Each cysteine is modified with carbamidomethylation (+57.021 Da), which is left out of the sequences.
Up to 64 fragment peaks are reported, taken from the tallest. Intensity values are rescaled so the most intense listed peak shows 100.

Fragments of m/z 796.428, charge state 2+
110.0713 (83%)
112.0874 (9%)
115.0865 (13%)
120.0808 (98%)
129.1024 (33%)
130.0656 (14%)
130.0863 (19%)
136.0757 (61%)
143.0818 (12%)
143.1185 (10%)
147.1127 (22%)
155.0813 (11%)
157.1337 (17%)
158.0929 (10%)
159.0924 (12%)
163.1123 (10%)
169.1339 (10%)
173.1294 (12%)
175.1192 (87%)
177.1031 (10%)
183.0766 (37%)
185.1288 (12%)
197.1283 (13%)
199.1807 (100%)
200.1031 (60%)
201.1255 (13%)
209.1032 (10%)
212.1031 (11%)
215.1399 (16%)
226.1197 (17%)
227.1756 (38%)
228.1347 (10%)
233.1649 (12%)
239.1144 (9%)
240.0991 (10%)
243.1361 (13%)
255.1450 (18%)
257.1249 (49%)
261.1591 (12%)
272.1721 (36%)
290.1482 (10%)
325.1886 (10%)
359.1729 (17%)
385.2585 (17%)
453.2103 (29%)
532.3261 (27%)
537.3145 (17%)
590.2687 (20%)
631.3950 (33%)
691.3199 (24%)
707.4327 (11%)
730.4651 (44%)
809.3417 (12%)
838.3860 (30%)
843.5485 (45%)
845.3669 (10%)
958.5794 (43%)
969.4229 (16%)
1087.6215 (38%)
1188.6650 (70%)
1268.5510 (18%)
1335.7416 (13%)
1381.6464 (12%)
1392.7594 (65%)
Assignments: y1 175.1192 | y2 272.1721 | y3 385.2585 | y4 532.3261 | y5 631.3950 | y6 730.4651 | y7 843.5485 | y8 958.5794 | y9 1087.6215 | y10 1188.6650 | y11 1335.7416 | y12 1392.7594 | b2 200.1031 | b3 257.1249 | y1-NH3 158.0929 | y2-NH3 255.1450 | b2-NH3 183.0766 | b3-H2O 239.1144 | b3-NH3 240.0991 | b8-NH3 845.3669 | FL-CO internal 233.1649 | FL internal 261.1591 | imm. R-NH3 112.0874 | imm. F 120.0808
Best match: AQGFTEDIVVFLPR
Confidence: 0.99
Mods: none | Elemental formula: C74H114N18O21 | Monoisotopic mass: 1590.8406 Da | Intensity explained: 51% | Precursor neutral mass: 1590.841 Da | Residues the ladder does not order: A1-Q2

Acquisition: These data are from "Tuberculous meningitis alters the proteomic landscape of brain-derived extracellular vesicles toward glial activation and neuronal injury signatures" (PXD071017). The sample was taken from Oryctolagus cuniculus. Recorded for this sample: material: brain-derived extracellular vesicles. Protease for the digest: trypsin. MS used: Orbitrap Exploris 240.